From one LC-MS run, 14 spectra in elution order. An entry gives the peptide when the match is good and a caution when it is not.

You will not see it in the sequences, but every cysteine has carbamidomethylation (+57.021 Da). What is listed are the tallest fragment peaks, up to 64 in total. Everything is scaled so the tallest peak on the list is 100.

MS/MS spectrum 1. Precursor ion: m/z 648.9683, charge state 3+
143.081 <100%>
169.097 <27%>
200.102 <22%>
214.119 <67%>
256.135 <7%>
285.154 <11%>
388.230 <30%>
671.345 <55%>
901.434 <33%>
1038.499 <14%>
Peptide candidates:
#1 AAAAQAEMYHTEPADAAAR [probable, 90%]
Modified residues: none
Calculated mass: 1943.8796 Da
Explained intensity: 98%
Cleavages seen: 7 of 18
Marked peaks:
ion	m/z
b2	143.081
int(PA)	169.097
int(AQ)	200.102
b3	214.119
b4	285.154
y4	388.230
y7	671.345
y9	901.434
y10	1038.499

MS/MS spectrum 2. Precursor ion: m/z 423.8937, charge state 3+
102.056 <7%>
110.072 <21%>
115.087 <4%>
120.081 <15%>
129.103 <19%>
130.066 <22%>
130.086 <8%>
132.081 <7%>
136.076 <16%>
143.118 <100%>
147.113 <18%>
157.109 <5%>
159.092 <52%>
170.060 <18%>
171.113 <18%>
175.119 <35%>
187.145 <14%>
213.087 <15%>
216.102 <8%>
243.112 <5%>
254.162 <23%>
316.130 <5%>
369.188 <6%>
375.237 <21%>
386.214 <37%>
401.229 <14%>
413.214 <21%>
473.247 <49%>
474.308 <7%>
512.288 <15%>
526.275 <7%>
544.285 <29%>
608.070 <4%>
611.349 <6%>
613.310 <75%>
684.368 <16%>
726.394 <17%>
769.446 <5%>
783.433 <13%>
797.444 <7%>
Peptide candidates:
#1 RPFPDLASPNR [confident, 99%]
Modified residues: none
Calculated mass: 1268.6626 Da
Explained intensity: 42%
Cleavages seen: 7 of 10
From protein: DNA polymerase I (polA, A0A4Y4B5C0)
Location: 771-781
Marked peaks:
ion	m/z
immonium F	120.081
y1-H2O	157.109
y1	175.119
int(PD)	213.087
b2	254.162
y3-NH3	369.188
y3	386.214
b3	401.229
y4	473.247
y5-H2O	526.275
y5	544.285
b5	613.310
b6	726.394

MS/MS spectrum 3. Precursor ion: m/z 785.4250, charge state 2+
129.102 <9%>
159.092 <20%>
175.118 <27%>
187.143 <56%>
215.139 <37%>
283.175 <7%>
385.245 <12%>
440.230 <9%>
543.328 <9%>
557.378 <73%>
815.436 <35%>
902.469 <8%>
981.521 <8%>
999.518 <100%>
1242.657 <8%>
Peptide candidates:
#1 TIIGWPSPGKQNSGK [probable, 90%]
Modified residues: none
Calculated mass: 1568.8311 Da
Explained intensity: 68%
Cleavages seen: 5 of 14
Marked peaks:
ion	m/z
y1-H2O	129.102
immonium W	159.092
a2	187.143
b2	215.139
int(PGK)	283.175
b4	385.245
y8	815.436
y9	902.469
y10	999.518

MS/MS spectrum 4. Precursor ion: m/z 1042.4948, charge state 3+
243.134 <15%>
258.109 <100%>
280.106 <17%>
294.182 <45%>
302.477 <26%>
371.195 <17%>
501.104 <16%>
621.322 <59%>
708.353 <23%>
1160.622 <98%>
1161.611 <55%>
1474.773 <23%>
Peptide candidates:
#1 AGELSM(ox)DQDTHDVHVGKEPIELSPTEFK [probable, 90%]
Modified residues: oxidation on M6
Calculated mass: 3124.4659 Da
Explained intensity: 77%
Cleavages seen: 7 of 27
Marked peaks:
ion	m/z
int(EL)	243.134
b3	258.109
y2	294.182
b4	371.195
y5	621.322
y6	708.353
y10	1160.622
y13	1474.773

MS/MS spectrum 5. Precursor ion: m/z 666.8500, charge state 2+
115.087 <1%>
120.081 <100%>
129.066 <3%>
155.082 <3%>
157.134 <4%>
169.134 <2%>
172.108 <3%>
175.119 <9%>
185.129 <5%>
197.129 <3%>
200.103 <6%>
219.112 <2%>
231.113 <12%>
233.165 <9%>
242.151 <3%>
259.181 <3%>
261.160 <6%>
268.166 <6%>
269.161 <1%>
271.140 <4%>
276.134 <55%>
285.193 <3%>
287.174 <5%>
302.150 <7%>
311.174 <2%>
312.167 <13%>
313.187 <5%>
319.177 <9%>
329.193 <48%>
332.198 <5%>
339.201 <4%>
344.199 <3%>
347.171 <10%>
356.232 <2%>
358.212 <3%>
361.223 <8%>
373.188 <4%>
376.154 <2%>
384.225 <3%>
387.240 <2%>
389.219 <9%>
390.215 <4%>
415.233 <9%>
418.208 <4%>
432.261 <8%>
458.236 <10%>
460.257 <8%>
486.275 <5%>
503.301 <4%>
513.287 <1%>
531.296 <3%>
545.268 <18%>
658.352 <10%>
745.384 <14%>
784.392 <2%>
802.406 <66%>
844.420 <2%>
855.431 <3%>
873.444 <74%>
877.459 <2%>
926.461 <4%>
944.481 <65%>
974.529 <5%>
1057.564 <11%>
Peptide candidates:
#1 GAFLAAGSLSEPGR [confident, 99%]
Modified residues: none
Calculated mass: 1331.6834 Da
Explained intensity: 82%
Cleavages seen: 11 of 13
From protein: Probable cell division protein WhiA (whiA, A0AAJ5VDP6)
Location: 132-145
Marked peaks:
ion	m/z
immonium F	120.081
b2	129.066
int(PG)	155.082
int(LA-CO)	157.134
y1	175.119
int(LA)	185.129
int(AAG)	200.103
int(AF)	219.112
int(FL-CO)	233.165
int(FL)	261.160
b3	276.134
y3-NH3	312.167
int(LAAG)	313.187
y3	329.193
int(AFL)	332.198
a4	361.223
b4	389.219
a5	432.261
y4	458.236
b5	460.257
a6	503.301
b6-H2O	513.287
b6	531.296
y5	545.268
y6	658.352
y7	745.384
y8-H2O	784.392
y8	802.406
y9-H2O	855.431
y9	873.444
y10-H2O	926.461
y10	944.481
y11	1057.564

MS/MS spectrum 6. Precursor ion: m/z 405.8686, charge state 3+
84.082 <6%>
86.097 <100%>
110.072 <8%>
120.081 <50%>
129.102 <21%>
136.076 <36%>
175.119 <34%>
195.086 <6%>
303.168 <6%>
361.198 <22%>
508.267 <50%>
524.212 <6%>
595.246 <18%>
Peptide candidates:
#1 GHDVDALFWR [confident, 99%]
Modified residues: none
Calculated mass: 1214.5833 Da
Explained intensity: 81%
Cleavages seen: 6 of 9
Marked peaks:
ion	m/z
immonium L/I	86.097
immonium H	110.072
immonium F	120.081
y1	175.119
b2	195.086
y2	361.198
y3	508.267
b5	524.212
b6	595.246

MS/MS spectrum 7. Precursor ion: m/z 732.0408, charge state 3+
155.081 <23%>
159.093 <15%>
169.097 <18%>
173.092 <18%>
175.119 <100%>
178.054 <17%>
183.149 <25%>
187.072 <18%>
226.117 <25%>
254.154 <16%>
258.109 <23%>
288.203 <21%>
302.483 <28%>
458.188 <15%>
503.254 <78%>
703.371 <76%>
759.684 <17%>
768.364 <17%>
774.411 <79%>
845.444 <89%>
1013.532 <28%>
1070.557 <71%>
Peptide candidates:
#1 EAAGEVQTPLQGPAAASLGVGDR [probable, 90%]
Modified residues: none
Calculated mass: 2193.1026 Da
Explained intensity: 81%
Cleavages seen: 8 of 22
Marked peaks:
ion	m/z
int(GP)	155.081
int(PA)	169.097
a2	173.092
y1	175.119
int(GE)	187.072
int(GPA)	226.117
int(AGE)	258.109
b5	458.188
y5	503.254
y7	703.371
y8	774.411
y9	845.444
y11	1013.532
y12	1070.557

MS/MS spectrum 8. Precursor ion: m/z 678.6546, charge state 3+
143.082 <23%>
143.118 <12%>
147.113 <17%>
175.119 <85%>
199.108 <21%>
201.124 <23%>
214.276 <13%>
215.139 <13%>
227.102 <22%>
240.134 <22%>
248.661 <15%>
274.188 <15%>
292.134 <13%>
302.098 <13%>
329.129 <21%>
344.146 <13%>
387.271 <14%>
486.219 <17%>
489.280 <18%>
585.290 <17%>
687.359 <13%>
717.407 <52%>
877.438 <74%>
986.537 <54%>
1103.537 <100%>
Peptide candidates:
#1 AADDLVVSCPECGCILVR [confident, 99%]
Modified residues: only the fixed ones
Calculated mass: 2032.9380 Da
Explained intensity: 67%
Cleavages seen: 9 of 17
Marked peaks:
ion	m/z
b2	143.082
y1	175.119
int(PE-CO)	199.108
int(PE)	227.102
y2	274.188
int(ADD)	302.098
int(DDL)	344.146
y3	387.271
b5	486.219
b6	585.290
y6	717.407
y7	877.438
y9	1103.537

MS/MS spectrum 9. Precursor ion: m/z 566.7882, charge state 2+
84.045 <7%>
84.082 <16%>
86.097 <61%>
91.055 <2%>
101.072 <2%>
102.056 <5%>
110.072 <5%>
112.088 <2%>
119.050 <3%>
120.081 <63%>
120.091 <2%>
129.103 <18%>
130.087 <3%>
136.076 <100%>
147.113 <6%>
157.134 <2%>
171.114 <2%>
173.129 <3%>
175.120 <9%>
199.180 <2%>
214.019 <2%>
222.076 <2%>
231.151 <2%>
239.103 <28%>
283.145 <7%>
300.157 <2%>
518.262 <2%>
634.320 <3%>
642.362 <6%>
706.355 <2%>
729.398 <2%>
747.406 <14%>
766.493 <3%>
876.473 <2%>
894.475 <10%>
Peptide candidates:
#1 KTFEQLFYG [probable, 90%]
Modified residues: none
Calculated mass: 1131.5601 Da
Explained intensity: 79%
Cleavages seen: 3 of 8
Marked peaks:
ion	m/z
immonium E-H2O	84.045
immonium K-NH3	84.082
immonium L/I	86.097
immonium Q	101.072
immonium E	102.056
immonium F	120.081
immonium Y	136.076
y2	239.103
int(FEQL)	518.262
b5	634.320
b6-H2O	729.398
b6	747.406
b7-H2O	876.473
b7	894.475

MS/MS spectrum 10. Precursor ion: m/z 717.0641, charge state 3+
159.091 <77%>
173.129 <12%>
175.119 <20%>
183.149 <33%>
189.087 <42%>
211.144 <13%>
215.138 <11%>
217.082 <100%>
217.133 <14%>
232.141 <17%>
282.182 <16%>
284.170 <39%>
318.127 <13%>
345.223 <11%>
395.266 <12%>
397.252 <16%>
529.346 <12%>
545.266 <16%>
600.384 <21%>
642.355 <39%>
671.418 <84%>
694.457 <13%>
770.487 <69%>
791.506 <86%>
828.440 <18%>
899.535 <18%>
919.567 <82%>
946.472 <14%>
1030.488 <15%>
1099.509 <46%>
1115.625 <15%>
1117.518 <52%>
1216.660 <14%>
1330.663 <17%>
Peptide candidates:
#1 VRVADTWSDSLGAPLAIIHK [probable, 90%]
Modified residues: none
Calculated mass: 2148.1691 Da
Explained intensity: 51%
Cleavages seen: 9 of 19
Marked peaks:
ion	m/z
immonium W	159.091
int(PL-CO)	183.149
int(PL)	211.144
int(APL)	282.182
y2	284.170
y3	397.252
b6	642.355
y6	694.457
y7	791.506
b7	828.440
y9	919.567
b9	1030.488
b10-H2O	1099.509
b10	1117.518
Probably co-isolated: SETDTEVAAALLGR, 2+, precursor 716.87. Ions: y1 175.119, b2 217.082, y2 232.141, b3 318.127, y3 345.223, y5 529.346, y7 671.418, y8 770.487

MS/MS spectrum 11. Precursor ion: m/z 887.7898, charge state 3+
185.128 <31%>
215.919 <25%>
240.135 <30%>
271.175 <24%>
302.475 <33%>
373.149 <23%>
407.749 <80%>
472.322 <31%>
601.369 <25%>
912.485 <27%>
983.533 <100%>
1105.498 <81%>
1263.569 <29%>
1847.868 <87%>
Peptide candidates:
#1 GLSADGEGRFDSAIATLADGRELAIR [possible, 60%]
Marked peaks:
ion	m/z
int(AI)	185.128
b3-H2O	240.135
y2-NH3	271.175
y7++	407.749
y4	472.322
y5	601.369
y8-NH3	912.485
y9-NH3	983.533
b11	1105.498
b13	1263.569
b19	1847.868

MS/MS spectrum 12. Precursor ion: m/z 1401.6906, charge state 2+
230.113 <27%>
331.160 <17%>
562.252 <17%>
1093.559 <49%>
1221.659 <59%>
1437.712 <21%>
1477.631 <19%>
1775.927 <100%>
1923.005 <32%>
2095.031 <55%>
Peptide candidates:
#1 TQTVFMGDFPLQTDKGTFIINGSER [probable, 90%]
Modified residues: none
Calculated mass: 2801.3694 Da
Explained intensity: 95%
Cleavages seen: 9 of 24
Marked peaks:
ion	m/z
b2	230.113
b3	331.160
y5	562.252
y10	1093.559
y11	1221.659
y13	1437.712
y16	1775.927
y17	1923.005
y19	2095.031

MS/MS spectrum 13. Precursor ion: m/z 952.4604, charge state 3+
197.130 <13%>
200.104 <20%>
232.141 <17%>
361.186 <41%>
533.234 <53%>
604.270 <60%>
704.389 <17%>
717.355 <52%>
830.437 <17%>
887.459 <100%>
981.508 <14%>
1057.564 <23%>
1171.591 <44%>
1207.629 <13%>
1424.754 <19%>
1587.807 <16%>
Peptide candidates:
#1 TRFWLGGYGPAM(ox)DGSADGIGLLAGDEGR [probable, 90%]
Modified residues: oxidation on M12
Calculated mass: 2854.3344 Da
Explained intensity: 76%
Cleavages seen: 10 of 27
Marked peaks:
ion	m/z
y2	232.141
y3	361.186
y5	533.234
y6	604.270
b5	704.389
y7	717.355
y8	830.437
y9	887.459
b8	981.508
y11	1057.564

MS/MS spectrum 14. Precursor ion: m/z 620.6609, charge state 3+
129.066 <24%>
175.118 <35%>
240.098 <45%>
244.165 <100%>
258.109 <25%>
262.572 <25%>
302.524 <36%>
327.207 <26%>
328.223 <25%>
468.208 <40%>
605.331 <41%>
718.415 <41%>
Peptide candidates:
#1 EQLDVLSDEILTLM(ox)PK [probable, 90%]
Modified residues: oxidation on M14
Calculated mass: 1858.9598 Da
Explained intensity: 68%
Cleavages seen: 4 of 15
Marked peaks:
ion	m/z
b2-H2O	240.098
y2	244.165
b2	258.109
int(ILT)	328.223
b4-H2O	468.208
y5	605.331
y6	718.415

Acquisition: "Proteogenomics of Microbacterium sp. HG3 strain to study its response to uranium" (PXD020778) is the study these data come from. Sample from Microbacterium sp. The sample was digested using trypsin. The spectra were recorded on Q Exactive HF.